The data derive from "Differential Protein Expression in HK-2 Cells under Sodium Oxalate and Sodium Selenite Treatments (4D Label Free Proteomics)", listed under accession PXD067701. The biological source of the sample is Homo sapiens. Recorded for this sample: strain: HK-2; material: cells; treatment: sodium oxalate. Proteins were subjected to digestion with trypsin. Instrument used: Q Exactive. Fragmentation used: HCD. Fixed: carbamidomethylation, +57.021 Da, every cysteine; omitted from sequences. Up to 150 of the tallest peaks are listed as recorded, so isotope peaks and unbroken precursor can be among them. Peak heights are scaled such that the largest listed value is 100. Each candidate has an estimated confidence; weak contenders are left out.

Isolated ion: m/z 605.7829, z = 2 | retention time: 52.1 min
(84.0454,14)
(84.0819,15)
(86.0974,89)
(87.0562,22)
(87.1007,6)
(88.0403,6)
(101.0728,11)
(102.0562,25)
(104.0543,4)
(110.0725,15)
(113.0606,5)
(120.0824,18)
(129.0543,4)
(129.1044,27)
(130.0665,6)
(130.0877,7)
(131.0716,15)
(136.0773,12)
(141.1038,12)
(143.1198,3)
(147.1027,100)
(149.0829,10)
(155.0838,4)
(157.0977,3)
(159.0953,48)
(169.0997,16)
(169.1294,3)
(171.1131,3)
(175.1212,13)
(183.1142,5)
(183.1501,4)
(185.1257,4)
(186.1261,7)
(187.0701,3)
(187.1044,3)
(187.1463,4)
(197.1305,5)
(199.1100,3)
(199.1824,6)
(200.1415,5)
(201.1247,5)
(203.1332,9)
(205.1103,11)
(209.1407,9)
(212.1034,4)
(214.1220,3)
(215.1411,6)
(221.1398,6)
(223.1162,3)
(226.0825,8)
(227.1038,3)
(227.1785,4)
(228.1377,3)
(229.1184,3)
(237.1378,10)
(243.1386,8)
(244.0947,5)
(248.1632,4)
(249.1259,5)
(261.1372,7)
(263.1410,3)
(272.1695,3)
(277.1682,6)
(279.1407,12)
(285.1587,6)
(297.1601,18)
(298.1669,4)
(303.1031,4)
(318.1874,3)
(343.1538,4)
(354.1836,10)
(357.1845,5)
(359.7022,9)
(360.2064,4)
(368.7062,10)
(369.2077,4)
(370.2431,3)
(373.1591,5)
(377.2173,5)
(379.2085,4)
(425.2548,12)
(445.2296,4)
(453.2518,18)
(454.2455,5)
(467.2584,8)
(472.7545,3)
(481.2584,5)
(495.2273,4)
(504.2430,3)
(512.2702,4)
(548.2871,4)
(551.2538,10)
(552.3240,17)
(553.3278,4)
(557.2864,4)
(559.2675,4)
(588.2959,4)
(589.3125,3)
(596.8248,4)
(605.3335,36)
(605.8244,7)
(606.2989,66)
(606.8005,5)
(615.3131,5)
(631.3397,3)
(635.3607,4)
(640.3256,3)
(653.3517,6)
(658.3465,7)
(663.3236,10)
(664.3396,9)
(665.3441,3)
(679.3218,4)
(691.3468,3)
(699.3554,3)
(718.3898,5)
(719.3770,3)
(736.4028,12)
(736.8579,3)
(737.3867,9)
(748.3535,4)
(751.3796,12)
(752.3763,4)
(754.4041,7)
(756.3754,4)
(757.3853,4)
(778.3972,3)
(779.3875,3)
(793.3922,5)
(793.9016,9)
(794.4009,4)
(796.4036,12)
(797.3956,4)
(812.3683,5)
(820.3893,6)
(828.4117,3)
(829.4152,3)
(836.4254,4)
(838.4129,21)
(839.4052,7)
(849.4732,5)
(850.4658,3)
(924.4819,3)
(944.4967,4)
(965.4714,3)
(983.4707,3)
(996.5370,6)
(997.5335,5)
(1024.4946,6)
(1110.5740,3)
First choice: DAWSSLGDMTK [95%]
Chemical formula: C51H79N13O19S; Calculated monoisotopic mass: 1209.5336 Da; Precursor error: +14.6 ppm; Backbone bonds with an ion: 7 of 10; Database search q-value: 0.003; Protein: Acyl-CoA-binding domain-containing protein 5 (ACBD5, Q5T8D3); Protein positions: 100-110; Protein's organism: Homo sapiens; Precursor neutral mass: 1209.551 Da; Specificity: one end was not made by the enzyme
Fragment matches: [(84.08, "Imm-K-NH3"), (86.10, "Imm-L/I"), (87.10, "Imm-L/I 13C"), (88.04, "a1"), (104.05, "Imm-M"), (129.10, "y1-H2O"), (130.09, "y1-NH3"), (159.10, "Imm-W"), (248.16, "y2"), (373.16, "b3"), (379.21, "y3"), (504.24, "y9-NH3++"), (551.25, "y5"), (664.34, "y6"), (665.34, "y6 13C"), (751.38, "y7"), (752.38, "y7 13C"), (820.39, "y8-H2O"), (838.41, "y8"), (1024.49, "y9")]